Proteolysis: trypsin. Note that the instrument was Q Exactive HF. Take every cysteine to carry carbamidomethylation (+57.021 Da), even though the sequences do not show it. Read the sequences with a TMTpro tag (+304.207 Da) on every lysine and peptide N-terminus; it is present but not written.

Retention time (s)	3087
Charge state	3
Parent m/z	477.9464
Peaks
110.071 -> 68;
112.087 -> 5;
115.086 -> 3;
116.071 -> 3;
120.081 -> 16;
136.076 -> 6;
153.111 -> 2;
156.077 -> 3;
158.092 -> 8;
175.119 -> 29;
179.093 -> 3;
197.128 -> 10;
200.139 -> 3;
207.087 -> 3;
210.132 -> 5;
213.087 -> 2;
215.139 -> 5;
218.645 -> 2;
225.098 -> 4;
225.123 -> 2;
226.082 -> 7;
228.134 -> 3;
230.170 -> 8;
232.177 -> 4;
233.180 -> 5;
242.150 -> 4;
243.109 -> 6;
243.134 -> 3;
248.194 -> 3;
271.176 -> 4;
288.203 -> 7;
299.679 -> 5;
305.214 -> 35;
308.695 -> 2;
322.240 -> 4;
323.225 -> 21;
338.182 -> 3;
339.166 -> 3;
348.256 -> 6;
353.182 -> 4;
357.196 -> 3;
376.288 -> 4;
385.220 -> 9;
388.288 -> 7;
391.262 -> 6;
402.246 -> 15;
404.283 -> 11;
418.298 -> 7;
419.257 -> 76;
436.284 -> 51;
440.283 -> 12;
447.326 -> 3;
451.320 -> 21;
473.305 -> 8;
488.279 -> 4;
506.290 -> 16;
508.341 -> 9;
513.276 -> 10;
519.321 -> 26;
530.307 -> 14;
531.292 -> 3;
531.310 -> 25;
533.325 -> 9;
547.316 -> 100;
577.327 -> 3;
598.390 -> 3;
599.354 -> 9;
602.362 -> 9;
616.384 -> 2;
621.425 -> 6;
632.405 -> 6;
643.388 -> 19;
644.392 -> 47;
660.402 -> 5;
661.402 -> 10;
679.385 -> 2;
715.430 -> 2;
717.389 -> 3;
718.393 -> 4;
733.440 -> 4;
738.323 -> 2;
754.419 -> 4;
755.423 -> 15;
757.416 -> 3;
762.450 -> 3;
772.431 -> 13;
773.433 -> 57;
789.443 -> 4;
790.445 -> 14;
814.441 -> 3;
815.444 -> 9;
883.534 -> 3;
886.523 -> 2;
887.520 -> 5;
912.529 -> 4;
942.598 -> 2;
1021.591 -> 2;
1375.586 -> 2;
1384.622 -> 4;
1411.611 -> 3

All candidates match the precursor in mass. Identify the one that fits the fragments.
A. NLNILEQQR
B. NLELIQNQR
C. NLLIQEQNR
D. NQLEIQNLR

D, peptide NQLEIQNLR.

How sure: very strong
Peak assignments: b2+ (547.316), b1+ (419.257), intact tag (305.214), y1+ (175.119), a2+ (519.321), y5+ (643.388), y3+ (402.246), y4+ (530.307), y6+ (772.431), y4-NH3+ (513.276), y3-NH3+ (385.220), y1-NH3+ (158.092), y2+ (288.203), a3+ (632.405), a1+ (391.262), b3+ (660.402), imm(R-NH3) (112.087), b4+ (789.443), y6-H2O+ (754.419), y2-NH3+ (271.176)